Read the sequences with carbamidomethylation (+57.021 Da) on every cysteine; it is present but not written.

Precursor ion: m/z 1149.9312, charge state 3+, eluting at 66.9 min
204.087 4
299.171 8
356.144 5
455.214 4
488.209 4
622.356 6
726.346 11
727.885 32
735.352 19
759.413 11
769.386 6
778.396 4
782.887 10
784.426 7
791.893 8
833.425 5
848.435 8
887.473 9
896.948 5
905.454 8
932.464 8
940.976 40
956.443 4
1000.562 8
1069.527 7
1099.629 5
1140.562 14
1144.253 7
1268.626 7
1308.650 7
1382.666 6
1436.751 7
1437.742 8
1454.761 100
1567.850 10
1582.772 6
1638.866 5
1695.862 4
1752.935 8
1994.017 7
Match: TN[Deamidated]DRPSIGNLAGANSLLNALPEEVIQHTFNLK
Assignment confidence: high, 90%
Other candidates: TNDRPSIGN[Deamidated]LAGANSLLNALPEEVIQHTFNLK (very low, 5%)
Calculated monoisotopic mass: 3446.7794 Da
Mass error: -2.2 ppm
Backbone bonds with an ion: 17 of 31
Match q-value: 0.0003
Stretches of unproven order: T1-R4, P5-N9, G12-A13, P21-E23, T28-K32
Fragment annotation for the leading candidate: y5 (622.36) | y6 (759.41) | y7 (887.47) | y8 (1000.56) | y9 (1099.63) | y12 (1454.76) | y12++ (727.89) | y13 (1567.85) | y13++ (784.43) | y15 (1752.94) | b4 (488.21) | b9 (956.44) | b10 (1069.53) | b11 (1140.56) | b13 (1268.63) | b14 (1382.67) | b15++ (735.35) | b16 (1582.77) | b16++ (791.89) | b17 (1695.86) | b17++ (848.44) | b18++ (905.45) | b19++ (940.98) | b20 (1994.02) | y12-H2O (1436.75) | y12-NH3 (1437.74) | b15-H2O++ (726.35) | b16-H2O++ (782.89) | b18-NH3++ (896.95) | b19-NH3++ (932.46) | parent-NH3+++ (1144.25) | internal-NLA (299.17) | internal-PEE (356.14) | internal-PEEV (455.21)

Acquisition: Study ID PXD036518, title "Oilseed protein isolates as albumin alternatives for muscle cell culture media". The study tests bulk oilseed protein isolates from rapeseed, cottonseed and soybean as cheap replacements for recombinant albumin in serum-free media for bovine muscle stem cells. The isolates were characterized by shotgun proteomics to relate their protein composition to their function in culture. Sample details: organism: Glycine max; material: soybean protein isolate; extract: alkaline extraction, acid precipitation, soluble at pH 7.2, ultrafiltration 3 kDa. The protease here was trypsin. The instrument was Orbitrap Exploris 480, and the fragmentation method was HCD.